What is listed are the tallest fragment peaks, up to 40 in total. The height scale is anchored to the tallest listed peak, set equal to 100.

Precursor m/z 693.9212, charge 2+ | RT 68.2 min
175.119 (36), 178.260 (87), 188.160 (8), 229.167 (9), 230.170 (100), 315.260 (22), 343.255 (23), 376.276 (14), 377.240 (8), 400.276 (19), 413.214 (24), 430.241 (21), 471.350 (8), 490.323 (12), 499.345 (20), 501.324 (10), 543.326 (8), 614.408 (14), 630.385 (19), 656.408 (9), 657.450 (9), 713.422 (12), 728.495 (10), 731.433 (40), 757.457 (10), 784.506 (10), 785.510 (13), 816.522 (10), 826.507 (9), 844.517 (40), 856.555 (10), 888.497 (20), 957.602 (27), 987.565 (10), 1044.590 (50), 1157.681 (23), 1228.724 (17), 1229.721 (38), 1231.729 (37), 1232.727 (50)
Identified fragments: 175.119 -> y(1), 430.241 -> y(4), 543.326 -> y(5), 656.408 -> y(6), 757.457 -> y(7), 888.497 -> y(8), 987.565 -> y(9), 1044.590 -> y(10), 343.255 -> b(1), 400.276 -> b(2), 499.345 -> b(3), 630.385 -> b(4), 731.433 -> b(5), 844.517 -> b(6), 957.602 -> b(7), 413.214 -> y(4)-NH3, 713.422 -> b(5)-H2O, 826.507 -> b(6)-H2O, 315.260 -> a(1), 471.350 -> a(3), 816.522 -> a(6), 230.170 -> intact tag
Top candidate: (+229.16)-LGVMTLLPASR (confidence 0.99)
Modified residues: a TMT 6/10/11-plex tag on the N-terminus
Chemical formula: C59[13C]4H112N15[15N]O16S
Error: +0.8 ppm
Intensity explained: 59%
Bond coverage: 8 of 10
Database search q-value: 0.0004
Order not fixed by the main ion series: P8-S10

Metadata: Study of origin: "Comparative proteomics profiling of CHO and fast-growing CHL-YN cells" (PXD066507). Organism: Cricetulus griseus. Experimental condition: tmt channels: CHO-K1-IgG cells, CHL-YN-IgG cells, lung tissue (triplicates); fraction: 23. Proteins were subjected to digestion with trypsin. Acquisition details: instrument Orbitrap Fusion Lumos, fragmentation HCD.